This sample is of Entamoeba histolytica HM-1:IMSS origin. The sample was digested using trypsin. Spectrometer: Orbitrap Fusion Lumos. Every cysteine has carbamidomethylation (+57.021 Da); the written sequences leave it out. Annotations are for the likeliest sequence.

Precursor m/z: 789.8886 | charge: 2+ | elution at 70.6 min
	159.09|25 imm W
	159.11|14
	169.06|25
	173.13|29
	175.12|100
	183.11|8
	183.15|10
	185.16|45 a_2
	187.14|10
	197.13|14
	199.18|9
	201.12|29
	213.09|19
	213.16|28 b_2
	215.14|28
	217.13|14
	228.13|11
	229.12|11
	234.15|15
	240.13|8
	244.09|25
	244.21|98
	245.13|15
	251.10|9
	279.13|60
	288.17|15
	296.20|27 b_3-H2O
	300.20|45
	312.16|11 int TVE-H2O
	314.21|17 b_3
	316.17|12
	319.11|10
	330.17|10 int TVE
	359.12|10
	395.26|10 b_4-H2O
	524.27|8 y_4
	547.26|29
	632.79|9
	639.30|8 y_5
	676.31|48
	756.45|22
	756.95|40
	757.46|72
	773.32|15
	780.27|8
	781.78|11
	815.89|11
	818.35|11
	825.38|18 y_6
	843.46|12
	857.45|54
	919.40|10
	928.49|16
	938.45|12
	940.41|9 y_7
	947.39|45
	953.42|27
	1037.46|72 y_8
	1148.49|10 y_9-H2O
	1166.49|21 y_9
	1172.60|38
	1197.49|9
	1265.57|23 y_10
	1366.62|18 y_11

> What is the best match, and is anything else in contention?
VLTVEPDWDETFK
ID confidence: very high
Close rivals: none

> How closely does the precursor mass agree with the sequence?
Error +0.8 ppm vs. calculated m/z 789.8879.

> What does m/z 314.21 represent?
m/z 314.21 represents b_3, namely the first 3 residues (VLT), charge 1+.

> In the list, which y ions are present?
y4, y5, y6, y7, y8, y9, y10 and y11.